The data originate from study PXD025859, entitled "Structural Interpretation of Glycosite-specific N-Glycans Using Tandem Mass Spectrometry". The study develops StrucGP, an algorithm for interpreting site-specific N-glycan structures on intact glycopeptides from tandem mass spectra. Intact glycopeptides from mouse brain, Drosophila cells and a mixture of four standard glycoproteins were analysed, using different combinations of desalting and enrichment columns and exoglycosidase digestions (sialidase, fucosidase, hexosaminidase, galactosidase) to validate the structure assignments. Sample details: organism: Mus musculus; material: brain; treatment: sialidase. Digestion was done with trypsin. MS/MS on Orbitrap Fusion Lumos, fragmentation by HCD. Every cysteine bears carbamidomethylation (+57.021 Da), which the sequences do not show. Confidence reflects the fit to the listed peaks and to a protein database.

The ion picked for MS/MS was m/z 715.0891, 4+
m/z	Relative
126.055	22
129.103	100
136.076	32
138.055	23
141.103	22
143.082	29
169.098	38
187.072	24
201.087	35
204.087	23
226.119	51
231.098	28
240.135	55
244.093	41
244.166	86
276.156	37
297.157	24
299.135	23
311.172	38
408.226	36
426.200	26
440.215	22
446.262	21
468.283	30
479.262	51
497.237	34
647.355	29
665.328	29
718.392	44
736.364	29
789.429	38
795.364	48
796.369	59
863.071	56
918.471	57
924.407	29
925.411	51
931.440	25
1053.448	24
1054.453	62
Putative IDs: {"AAQPPTETAESSQ[Deamidated]AEEEKDAVDEAKPK": "40%", "AAQ[Deamidated]PPTETAESSQAEEEKDAVDEAKPK": "5%", "something else": "55%"}
The fragments leave the site open.
Precursor neutral mass: 2856.327 Da
Fragment annotation, assuming the first: 244.166: y2; 931.440: y17 2+; 863.071: y24 3+; 143.082: b2; 129.103: y1-H2O